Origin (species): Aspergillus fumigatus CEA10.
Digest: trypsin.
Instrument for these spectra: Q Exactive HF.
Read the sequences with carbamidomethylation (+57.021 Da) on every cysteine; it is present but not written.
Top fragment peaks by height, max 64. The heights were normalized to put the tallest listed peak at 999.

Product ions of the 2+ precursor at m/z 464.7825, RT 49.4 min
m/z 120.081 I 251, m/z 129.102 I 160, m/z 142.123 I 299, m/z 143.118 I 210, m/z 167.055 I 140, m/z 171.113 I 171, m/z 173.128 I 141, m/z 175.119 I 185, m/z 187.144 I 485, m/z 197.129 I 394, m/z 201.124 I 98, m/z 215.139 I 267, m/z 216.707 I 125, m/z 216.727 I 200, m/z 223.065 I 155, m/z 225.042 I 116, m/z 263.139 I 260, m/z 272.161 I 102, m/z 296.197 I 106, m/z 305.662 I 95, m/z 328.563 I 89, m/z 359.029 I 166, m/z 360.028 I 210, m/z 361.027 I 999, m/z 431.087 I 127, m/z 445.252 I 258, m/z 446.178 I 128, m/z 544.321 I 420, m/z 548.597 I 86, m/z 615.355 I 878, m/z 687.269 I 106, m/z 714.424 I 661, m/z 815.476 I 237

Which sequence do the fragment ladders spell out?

The precursor, m/z 464.7825 with charge state 2+, has neutral mass 927.550 Da.

The y ladder begins at 19.018 (water plus a proton) and is read from the C-terminus:
y1 175.119: +156.101 = R
y? 445.252: +270.133 = a mass that would fit N + R
y? 544.321: +99.069 = V
y? 615.355: +71.034 = A
y? 714.424: +99.069 = V
y? 815.476: +101.052 = T
Interval from the last y ion to the full peptide (MH+): 113.08 = L/I

Partial sequence: LTVAV[270.133]R. L = Leu or Ile.

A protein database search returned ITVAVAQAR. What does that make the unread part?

270.133 Da is AQA, whose residues add up to 270.133.
The whole peptide comes to 927.550 Da, against 927.550 measured.

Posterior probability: 0.99
Marked peaks: 143.118: int(VA-CO); 171.113: int(VA); 173.128: int(TV-CO); 175.119: y1; 187.144: a2; 197.129: b2-H2O; 201.124: int(TV); 215.139: b2; 272.161: int(TVA); 296.197: b3-H2O; 445.252: y4; 544.321: y5; 615.355: y6; 714.424: y7; 815.476: y8